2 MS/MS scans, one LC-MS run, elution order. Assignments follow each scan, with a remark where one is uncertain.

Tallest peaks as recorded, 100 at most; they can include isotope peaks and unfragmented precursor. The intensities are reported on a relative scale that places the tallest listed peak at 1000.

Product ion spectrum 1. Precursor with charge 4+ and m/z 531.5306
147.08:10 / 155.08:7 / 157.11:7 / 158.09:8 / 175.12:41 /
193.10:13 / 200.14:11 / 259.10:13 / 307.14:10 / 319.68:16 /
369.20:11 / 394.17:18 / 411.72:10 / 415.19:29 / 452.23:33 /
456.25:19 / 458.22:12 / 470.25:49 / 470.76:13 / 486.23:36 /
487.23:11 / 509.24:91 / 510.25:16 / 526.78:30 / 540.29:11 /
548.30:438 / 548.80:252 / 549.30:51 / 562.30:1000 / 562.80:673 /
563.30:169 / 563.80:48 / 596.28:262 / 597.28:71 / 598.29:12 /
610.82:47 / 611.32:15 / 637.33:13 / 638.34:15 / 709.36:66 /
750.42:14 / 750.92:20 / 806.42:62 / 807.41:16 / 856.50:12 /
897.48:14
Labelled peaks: 562.30 -> b10²⁺; 562.80 -> b10²⁺ M+1; 596.28 -> y6; 563.30 -> b10²⁺ M+2; 509.24 -> y5; 597.28 -> y6 M+1; 709.36 -> y7; 806.42 -> y8; 549.30 -> int. PPPISG; 470.25 -> b8²⁺; 563.80 -> b10²⁺ M+3; 610.82 -> b11²⁺; 175.12 -> y1; 486.23 -> b4; 452.23 -> y4; 526.78 -> b9²⁺; 415.19 -> b3; 510.25 -> y5 M+1; 611.32 -> b11²⁺ M+1; 470.76 -> b8²⁺ M+1; 259.10 -> int. SGGG; 487.23 -> b4 M+1; 158.09 -> y1-NH3; 157.11 -> y1-H2O
Peptide call: REEAPSLRP[Oxidation]APPPISGGGYR 70%; or REEAP[Oxidation]SLRPAPPPISGGGYR 5%

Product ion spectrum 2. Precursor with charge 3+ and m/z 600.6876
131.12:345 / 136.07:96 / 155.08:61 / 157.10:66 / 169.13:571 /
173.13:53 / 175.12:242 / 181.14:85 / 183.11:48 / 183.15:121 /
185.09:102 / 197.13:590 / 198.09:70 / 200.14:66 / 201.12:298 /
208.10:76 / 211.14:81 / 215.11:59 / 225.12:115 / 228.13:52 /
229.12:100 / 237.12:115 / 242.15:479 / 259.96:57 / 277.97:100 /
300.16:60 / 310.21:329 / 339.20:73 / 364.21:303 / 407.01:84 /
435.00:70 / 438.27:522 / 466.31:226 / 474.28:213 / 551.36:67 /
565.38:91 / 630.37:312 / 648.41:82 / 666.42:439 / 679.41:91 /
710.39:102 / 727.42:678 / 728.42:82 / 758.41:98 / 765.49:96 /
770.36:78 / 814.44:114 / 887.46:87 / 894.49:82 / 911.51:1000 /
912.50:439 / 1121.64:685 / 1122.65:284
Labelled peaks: 911.51 -> y9; 1121.64 -> y11; 727.42 -> y7; 197.13 -> int. PV; 169.13 -> int. PV-CO; 438.27 -> b4; 242.15 -> b2; 310.21 -> int. PVL; 630.37 -> y6; 364.21 -> y7²⁺; 1122.65 -> y11 M+1; 175.12 -> y1; 474.28 -> y4; 183.15 -> int. PL-CO; 225.12 -> b2-NH3; 710.39 -> y7-NH3; 185.09 -> int. PS; 679.41 -> b6; 728.42 -> y7 M+1; 648.41 -> int. PVLQPL; 211.14 -> int. PL; 339.20 -> b3; 551.36 -> b5; 157.10 -> int. GV; 155.08 -> int. PG
Peptide call: LQPVLQPLPSPGVGGK[Carbamidomethyl]R 70%

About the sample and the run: Sample: Homo sapiens. The study examines how intrinsic aging and photoaging change the proteomic composition of the human dermal extracellular matrix. Skin from six donors in two groups (likely young and aged) was sampled at the hip, the inner arm (sun-protected) and the forearm (sun-exposed). Each sample was split into sequential cellular, soluble ECM and insoluble ECM fractions, which were analysed separately. Cryo-milled skin was extracted step-wise into a cellular fraction (NaCl/CHAPS), a soluble ECM fraction (chaotrope) and an insoluble ECM fraction (CNBr digest). Each fraction was digested by FASP with trypsin and analysed by nanoLC C18 120-min gradient on an LTQ Orbitrap Velos with top-20 CID. Conditions of this sample: material: skin, forearm (sun-exposed). The protease here was trypsin. Measured on LTQ Orbitrap Velos.